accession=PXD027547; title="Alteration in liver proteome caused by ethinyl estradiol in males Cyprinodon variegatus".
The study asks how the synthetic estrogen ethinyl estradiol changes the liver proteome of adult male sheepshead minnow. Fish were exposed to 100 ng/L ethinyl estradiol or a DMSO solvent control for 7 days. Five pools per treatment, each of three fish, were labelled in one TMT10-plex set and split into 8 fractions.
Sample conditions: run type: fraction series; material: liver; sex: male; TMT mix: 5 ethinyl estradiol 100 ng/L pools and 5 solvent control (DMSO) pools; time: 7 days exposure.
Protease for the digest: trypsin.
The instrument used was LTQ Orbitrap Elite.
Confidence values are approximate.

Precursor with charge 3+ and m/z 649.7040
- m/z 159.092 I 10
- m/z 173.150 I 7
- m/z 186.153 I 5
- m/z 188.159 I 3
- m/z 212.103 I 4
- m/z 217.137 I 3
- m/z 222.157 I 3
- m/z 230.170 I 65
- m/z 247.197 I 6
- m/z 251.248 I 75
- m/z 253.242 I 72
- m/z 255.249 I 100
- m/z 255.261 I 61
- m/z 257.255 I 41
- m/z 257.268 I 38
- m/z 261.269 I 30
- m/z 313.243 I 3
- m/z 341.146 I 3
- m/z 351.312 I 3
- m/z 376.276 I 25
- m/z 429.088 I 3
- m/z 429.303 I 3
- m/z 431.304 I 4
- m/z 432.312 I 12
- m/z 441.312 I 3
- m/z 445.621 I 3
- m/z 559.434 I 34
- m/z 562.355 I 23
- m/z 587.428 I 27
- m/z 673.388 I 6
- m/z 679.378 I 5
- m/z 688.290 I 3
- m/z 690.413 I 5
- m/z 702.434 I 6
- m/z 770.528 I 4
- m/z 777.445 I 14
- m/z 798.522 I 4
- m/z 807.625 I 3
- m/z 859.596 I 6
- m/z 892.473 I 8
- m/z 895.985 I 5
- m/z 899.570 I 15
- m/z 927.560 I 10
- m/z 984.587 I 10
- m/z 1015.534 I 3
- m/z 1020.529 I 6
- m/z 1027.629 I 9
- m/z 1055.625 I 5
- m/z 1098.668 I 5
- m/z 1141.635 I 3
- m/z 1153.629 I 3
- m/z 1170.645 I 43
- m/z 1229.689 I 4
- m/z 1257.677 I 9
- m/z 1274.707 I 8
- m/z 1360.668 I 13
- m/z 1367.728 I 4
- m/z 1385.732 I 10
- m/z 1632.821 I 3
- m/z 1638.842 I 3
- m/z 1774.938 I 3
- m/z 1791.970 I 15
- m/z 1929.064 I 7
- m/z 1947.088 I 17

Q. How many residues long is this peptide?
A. The peptide has 11 residues.

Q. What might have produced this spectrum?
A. (tmt)-K(tmt)PNEGADSQWK(tmt), 99%

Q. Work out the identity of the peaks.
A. 159.092: imm(W), 230.170: cleaved tag, 341.146: internal-PNE, 376.276: y1, 559.434: a1, 562.355: y2, 587.428: b1, 673.388: y3-17, 690.413: y3, 770.528: a3, 777.445: y4, 798.522: b3, 892.473: y5, 899.570: a4, 927.560: b4, 984.587: b5, 1020.529: y7, 1027.629: a6, 1055.625: b6, 1153.629: b7-17, 1170.645: b7, 1229.689: a8, 1257.677: b8, 1360.668: y10, 1367.728: b9-18, 1385.732: b9, 1947.088: precursor

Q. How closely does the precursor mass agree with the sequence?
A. The error is +3.7 ppm relative to the theoretical m/z of 649.7016.

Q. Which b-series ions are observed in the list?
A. b1, b3, b4, b5, b6, b7, b8 and b9.

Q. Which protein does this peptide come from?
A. SERPINE1 mRNA binding protein 1b (A0A3Q2CMB7), residues 278 to 288.